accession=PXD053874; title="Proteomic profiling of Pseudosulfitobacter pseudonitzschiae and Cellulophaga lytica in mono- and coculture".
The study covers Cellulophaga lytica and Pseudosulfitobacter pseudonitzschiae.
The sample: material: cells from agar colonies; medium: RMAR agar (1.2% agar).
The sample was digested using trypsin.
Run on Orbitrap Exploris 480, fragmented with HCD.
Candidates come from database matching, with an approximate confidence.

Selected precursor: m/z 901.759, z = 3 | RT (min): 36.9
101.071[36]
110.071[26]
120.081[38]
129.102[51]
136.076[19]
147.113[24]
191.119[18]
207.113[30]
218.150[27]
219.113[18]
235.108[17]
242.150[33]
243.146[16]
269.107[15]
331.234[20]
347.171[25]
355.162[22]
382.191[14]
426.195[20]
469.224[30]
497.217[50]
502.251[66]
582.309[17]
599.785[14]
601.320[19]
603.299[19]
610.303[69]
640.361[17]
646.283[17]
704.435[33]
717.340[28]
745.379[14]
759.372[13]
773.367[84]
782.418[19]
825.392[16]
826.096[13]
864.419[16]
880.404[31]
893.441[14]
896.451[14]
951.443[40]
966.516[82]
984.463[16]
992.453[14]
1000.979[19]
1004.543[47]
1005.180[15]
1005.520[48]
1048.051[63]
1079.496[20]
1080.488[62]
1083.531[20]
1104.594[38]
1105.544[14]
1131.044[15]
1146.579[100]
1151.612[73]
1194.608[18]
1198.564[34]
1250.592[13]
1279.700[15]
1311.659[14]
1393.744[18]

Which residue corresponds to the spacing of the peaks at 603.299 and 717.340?
The spacing comes out at 114.041. That corresponds to asparagine (N), residue mass 114.043.

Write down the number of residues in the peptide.
23 residues.

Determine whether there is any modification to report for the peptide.
No.

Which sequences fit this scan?
AFQPEQYQLFNSGIEAYNTPEEK (confidence 99%)

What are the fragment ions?
immonium Q 101.07; immonium F 120.08; y1-H2O 129.10; immonium Y 136.08; y1 147.11; a2 191.12; b2 219.11; b3 347.17; int(QPE) 355.16; y4 502.25; y5 603.30; int(PEQYQ) 646.28; y6 717.34; int(PEQYQL) 759.37; y7 880.40; y8 951.44; b8 992.45; y9 1080.49; y11 1250.59

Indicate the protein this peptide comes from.
mannose-1-phosphate guanylyltransferase (Celly_2076, F0REC2, Cellulophaga lytica), residues 213 to 235.

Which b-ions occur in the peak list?
b2, b3 and b8.

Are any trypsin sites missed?
No.